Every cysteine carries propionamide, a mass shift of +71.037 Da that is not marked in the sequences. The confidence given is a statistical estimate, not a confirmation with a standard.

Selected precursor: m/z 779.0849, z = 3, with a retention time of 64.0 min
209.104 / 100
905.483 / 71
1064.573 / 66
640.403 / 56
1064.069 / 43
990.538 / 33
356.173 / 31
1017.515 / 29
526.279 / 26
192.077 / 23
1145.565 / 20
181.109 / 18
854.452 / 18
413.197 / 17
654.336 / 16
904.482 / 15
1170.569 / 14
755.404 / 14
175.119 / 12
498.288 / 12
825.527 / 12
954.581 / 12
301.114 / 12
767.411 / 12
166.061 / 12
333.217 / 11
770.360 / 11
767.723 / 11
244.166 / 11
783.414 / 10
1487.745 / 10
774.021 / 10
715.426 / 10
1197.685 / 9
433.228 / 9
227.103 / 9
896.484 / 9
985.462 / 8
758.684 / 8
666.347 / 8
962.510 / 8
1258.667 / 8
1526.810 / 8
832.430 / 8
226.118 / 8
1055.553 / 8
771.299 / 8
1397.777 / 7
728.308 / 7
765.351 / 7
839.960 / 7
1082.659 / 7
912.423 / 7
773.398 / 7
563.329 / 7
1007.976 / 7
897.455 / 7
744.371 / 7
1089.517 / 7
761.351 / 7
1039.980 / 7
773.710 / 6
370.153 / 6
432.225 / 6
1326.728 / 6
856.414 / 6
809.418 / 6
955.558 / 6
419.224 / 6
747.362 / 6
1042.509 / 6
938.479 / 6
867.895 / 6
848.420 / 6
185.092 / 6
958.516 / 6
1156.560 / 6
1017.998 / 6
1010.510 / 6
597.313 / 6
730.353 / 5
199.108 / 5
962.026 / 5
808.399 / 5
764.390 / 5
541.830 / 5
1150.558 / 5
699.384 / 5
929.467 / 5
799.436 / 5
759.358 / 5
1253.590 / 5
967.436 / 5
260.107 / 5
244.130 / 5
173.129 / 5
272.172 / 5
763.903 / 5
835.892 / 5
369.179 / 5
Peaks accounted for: y3 at 333.217, y6 at 640.403, y8 at 825.527, y10 at 1082.659, y10^2 at 541.830, y11 at 1197.685, y12 at 1326.728, y13 at 1397.777, y13^2 at 699.384, y14 at 1526.810, y14^2 at 763.903, y17^2 at 905.483, y18^2 at 962.026, y19^2 at 990.538, y20^2 at 1064.069, b2 at 209.104, b3 at 356.173, b4 at 413.197, b5 at 526.279, b9 at 938.479, b12 at 1253.590, b16^2 at 848.420, y14-17^2 at 755.404, y17-18^2 at 896.484, y20-17^2 at 1055.553, b14-17^2 at 747.362, a2 at 181.109, precursor-17^3 at 773.398, int. PS at 185.092, int. DK at 244.130, y20^2 M+1 at 1064.573
Proposed peptide: AHFGLPSVEAEDKEGKPPISVK 0.99
Chemical formula: C105H167N27O33; Monoisotopic mass: 2334.2220 Da; Precursor error: +4.7 ppm; Explained intensity: 51%; Bond coverage: 12 of 21; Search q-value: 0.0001; Source protein: AP-1 complex subunit mu-1 (AP1M1, Q9BXS5); Neutral mass: 2334.233 Da; Stretches of unproven order: A1-H2, P6-V8, K13-E14, G15-K16, P17-I19, S20-K22

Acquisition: The sample was taken from Homo sapiens. Experimental condition: material: anti-Flag immunoprecipitate from whole-cell lysate; extract: Flag affinity pull-down, SDS-PAGE gel bands. Proteolytic enzyme: trypsin. Instrument = Q Exactive HF; fragmentation = HCD.